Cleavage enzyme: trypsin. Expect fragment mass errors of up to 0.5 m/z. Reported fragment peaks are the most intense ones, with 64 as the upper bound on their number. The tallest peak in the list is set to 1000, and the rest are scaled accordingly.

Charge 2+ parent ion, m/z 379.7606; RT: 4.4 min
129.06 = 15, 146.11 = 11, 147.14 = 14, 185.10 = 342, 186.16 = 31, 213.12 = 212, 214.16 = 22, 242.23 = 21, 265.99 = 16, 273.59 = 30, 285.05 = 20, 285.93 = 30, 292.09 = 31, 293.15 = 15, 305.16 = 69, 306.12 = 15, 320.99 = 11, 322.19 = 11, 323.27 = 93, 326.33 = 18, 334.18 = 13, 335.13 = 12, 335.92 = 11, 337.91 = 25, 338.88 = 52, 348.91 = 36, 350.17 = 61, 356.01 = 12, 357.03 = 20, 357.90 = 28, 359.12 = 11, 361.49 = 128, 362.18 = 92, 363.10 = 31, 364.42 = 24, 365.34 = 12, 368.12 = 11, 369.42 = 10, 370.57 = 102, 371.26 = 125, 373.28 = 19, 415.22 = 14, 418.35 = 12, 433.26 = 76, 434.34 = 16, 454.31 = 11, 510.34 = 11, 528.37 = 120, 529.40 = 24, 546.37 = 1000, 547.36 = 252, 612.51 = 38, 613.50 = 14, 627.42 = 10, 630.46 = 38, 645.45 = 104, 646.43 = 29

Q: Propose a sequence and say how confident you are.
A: LVLKGTK, 95%

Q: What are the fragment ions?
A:
305.16,y(3)
433.26,y(4)
546.37,y(5)
645.45,y(6)
323.27,y(6)++
213.12,b(2)
612.51,b(6)
528.37,y(5)-H2O
185.10,a(2)
370.57,parent-H2O++
434.34,y(4) iso1
547.36,y(5) iso1
613.50,b(6) iso1
646.43,y(6) iso1

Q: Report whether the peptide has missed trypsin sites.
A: Number missed: 1, directly after K4.